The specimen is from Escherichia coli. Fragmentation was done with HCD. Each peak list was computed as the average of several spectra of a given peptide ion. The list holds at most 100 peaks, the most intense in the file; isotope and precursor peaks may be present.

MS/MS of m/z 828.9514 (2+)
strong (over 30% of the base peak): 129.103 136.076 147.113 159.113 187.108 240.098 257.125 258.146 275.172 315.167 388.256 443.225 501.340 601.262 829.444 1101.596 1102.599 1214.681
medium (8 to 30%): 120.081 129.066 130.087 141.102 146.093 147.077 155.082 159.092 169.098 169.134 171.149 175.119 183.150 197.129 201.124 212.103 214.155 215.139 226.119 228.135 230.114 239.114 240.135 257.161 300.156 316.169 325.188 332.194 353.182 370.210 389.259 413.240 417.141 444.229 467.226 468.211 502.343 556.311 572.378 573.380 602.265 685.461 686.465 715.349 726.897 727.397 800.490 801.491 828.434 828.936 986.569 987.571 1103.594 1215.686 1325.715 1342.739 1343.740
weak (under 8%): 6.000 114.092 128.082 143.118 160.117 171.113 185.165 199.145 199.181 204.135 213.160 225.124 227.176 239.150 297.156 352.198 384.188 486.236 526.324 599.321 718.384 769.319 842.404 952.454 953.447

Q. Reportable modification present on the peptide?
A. No modification to report.

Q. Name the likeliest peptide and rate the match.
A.
1. SVQQIDWDLALIQK, 99%

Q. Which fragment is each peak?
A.
* 147.11 = y1
* 275.17 = y2
* 388.26 = y3
* 501.34 = y4
* 572.38 = y5
* 685.46 = y6
* 800.49 = y7
* 986.57 = y8
* 1101.60 = y9
* 1214.68 = y10
* 1342.74 = y11
* 187.11 = b2
* 315.17 = b3
* 443.23 = b4
* 556.31 = b5
* 129.10 = y1-H2O
* 130.09 = y1-NH3
* 257.16 = y2-H2O
* 258.15 = y2-NH3
* 1325.72 = y11-NH3
* 726.90 = y12-H2O++
* 169.10 = b2-H2O
* 297.16 = b3-H2O
* 159.11 = a2
* 199.18 = internal LI-CO
* 227.18 = internal LI
* 228.14 = internal VQ
* 257.13 = internal QQ
* 300.16 = internal DLA
* 370.21 = internal QQI
* 413.24 = internal DLAL
* 417.14 = internal DWD
* 486.24 = internal WDLA
* 159.09 = imm. W
* 160.12 = a2 isotope
* 316.17 = b3 isotope
* 389.26 = y3 isotope
* 444.23 = b4 isotope
* 502.34 = y4 isotope
* 573.38 = y5 isotope
* 686.47 = y6 isotope
* 727.40 = y12-H2O++ isotope
* 801.49 = y7 isotope
* 987.57 = y8 isotope
* 1102.60 = y9 isotope
* 1103.59 = y9 2nd isotope
* 1215.69 = y10 isotope
* 1343.74 = y11 isotope

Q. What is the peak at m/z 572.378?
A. That's y5 at m/z 572.378, in other words the last 5 residues (ALIQK), charge 1+.

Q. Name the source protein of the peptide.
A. Oxygen-independent coproporphyrinogen III oxidase (hemN, P32131), residues 2 to 15.